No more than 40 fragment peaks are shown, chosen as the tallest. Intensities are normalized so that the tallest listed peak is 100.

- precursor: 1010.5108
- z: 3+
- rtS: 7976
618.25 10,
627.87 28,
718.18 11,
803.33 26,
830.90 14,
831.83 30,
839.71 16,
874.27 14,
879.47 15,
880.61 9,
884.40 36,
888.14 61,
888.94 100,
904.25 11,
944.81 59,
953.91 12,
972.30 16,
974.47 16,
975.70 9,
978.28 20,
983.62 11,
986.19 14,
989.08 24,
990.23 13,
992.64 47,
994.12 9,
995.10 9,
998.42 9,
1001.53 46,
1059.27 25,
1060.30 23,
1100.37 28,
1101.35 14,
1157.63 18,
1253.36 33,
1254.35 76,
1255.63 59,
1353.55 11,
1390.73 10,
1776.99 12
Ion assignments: 994.12 is y8 | 1254.35 is y10 | 627.87 is y10^2+ | 1353.55 is y11 | 986.19 is y17^2+ | 618.25 is b4 | 972.30 is b8 | 1059.27 is b9 | 888.94 is b16^2+ | 1157.63 is b20^2+ | 879.47 is b16-H2O^2+ or y7 | 1390.73 is b12 or b24-H2O^2+
Candidates:
#1 [TMT6plex]-TSSISGPLSPAYTGQVPYN[Deamidated]YNQLEGR	0.60
#2 [TMT6plex]-TSSISGPLSPAYTGQVPYNYN[Deamidated]QLEGR	0.15
#3 [TMT6plex]-TSSISGPLSPAYTGQVPYNYNQ[Deamidated]LEGR	0.05
#4 [TMT6plex]-TSSISGPLSPAYTGQ[Deamidated]VPYNYNQLEGR	0.05
The fragments leave the site open.
Source protein: Isoform 2 of Spectrin beta chain, non-erythrocytic 1 (SPTBN1, Q01082-3)
Organism: Homo sapiens
Observed mass: 3028.511 Da

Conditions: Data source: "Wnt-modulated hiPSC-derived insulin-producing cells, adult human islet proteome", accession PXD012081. The sample material stems from Homo sapiens. Conditions of this sample: run type: fraction series; material: hiPSC-derived pancreatic endocrine cells and adult pancreatic islets (mixed in TMT pool); extract: basic pH reversed-phase peptide fraction. The sample was digested using trypsin. Instrument: Orbitrap Fusion, CID. Fragments were measured at unit resolution, so match them within 0.5 m/z.